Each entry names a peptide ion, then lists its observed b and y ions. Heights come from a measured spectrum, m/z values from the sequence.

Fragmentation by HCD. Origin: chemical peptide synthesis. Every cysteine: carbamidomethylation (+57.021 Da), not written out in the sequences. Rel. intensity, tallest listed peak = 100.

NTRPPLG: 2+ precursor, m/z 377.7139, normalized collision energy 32
216.098 8.0 b2
235.130 17.0 b4++
283.656 9.0 b5++
286.176 24.0 y3
372.199 100.0 b3
469.252 36.0 b4
539.330 70.0 y5
640.378 54.0 y6

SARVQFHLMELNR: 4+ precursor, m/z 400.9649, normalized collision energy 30
158.092 9.0 b3++
159.076 7.0 b2
175.119 53.0 y1
289.162 80.0 y2
315.178 8.0 b3
388.210 3.0 y6++
402.246 48.0 y3
413.720 100.0 b7++
470.262 69.0 b8++
481.594 8.0 y11+++
505.273 20.0 y12+++
531.289 45.0 y4
535.782 13.0 b9++
542.305 8.0 b5
600.303 16.0 b10++
662.329 50.0 y5
689.373 34.0 b6
757.406 12.0 y12++
775.413 30.0 y6
826.432 21.0 b7
912.472 2.0 y7

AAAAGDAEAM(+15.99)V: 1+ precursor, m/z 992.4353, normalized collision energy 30
143.081 14.0 b2
214.119 49.0 b3
265.122 67.0 y2
285.156 34.0 b4
336.159 48.0 y3
342.177 15.0 b5
457.204 75.0 b6
465.201 14.0 y4
528.241 59.0 b7
536.238 15.0 y5
651.265 6.0 y6
657.284 100.0 b8
708.287 10.0 y7
728.321 65.0 b9
779.324 11.0 y8
875.356 14.0 b10

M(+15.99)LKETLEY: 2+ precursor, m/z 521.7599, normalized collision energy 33
182.081 100.0 y1
261.127 7.0 b2
310.160 2.0 b5++
311.124 3.0 y2
366.702 1.0 b6++
389.222 5.0 b3
518.264 12.0 b4
619.312 35.0 b5
732.396 27.0 b6
782.393 4.0 y6
861.439 14.0 b7

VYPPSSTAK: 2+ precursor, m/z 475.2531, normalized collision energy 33
147.113 8.0 y1
218.150 2.0 y2
263.139 9.0 b2
295.661 11.0 y6++
319.198 2.0 y3
344.187 84.0 y7++
406.230 3.0 y4
493.262 8.0 y5
590.314 63.0 y6
687.367 100.0 y7
850.430 1.0 y8

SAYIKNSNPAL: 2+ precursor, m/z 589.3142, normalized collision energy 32
132.102 4.0 y1
159.076 23.0 b2
300.192 38.0 y3
322.140 25.0 b3
435.224 10.0 b4
439.722 11.0 b8++
510.280 12.0 y9++
677.362 6.0 b6
743.405 21.0 y7
764.394 9.0 b7
856.489 8.0 y8
878.437 100.0 b8
1019.552 10.0 y9